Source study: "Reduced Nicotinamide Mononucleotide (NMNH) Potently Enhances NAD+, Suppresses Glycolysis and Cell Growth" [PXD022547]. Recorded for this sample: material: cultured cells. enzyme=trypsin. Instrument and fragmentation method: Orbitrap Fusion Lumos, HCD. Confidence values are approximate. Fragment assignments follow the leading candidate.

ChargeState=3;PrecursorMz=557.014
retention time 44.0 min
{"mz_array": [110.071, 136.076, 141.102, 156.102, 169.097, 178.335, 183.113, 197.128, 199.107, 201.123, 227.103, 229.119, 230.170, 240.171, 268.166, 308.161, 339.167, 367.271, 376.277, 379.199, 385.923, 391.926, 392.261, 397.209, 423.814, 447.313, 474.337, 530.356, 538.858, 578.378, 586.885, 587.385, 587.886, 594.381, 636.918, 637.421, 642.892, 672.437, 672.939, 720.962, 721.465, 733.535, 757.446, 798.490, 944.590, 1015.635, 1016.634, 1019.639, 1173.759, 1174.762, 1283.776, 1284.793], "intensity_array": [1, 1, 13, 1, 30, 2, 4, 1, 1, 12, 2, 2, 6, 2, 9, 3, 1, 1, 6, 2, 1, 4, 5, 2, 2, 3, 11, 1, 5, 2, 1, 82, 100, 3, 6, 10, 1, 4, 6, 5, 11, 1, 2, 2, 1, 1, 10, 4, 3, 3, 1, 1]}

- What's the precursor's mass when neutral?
  1668.020 Da, i.e. (m/z − 1.00728) × 3.

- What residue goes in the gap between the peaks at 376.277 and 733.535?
  A difference of 357.258 is observed; it matches lysine (K) with a TMT 6/10/11-plex tag, residue mass 357.258.

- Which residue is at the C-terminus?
  K, that is, lysine.

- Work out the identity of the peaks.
  201.12 = a2, 229.12 = b2, 230.17 = tag ion, 268.17 = internal VPA, 308.16 = b3-H2O, 367.27 = y2 2+, 376.28 = y1, 379.20 = b4-H2O, 397.21 = b4, 423.81 = y3 2+, 474.34 = y4 2+, 538.86 = y5 2+, 578.38 = y6-H2O 2+, 587.39 = y6 2+, 587.89 = y6 2+ isotope, 636.92 = y7 2+, 637.42 = y7 2+ isotope, 672.44 = y8 2+, 672.94 = y8 2+ isotope, 720.96 = y9 2+, 733.54 = y2, 798.49 = internal PETLK(tmt), 1173.76 = y6, 1174.76 = y6 isotope

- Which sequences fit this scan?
  #1 EVPAVPETLK(tmt)K(tmt) [confident, 99%]

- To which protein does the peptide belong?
  Large ribosomal subunit protein uL30 (RPL7, P18124), residues 10 to 20.

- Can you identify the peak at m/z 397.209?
  The ion b4 gives the peak at m/z 397.209; it corresponds to the first 4 residues (EVPA), charge 1+.

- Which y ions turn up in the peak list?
  y1, y2, y3, y4, y5, y6, y7, y8 and y9.

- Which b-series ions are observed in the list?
  b2 and b4.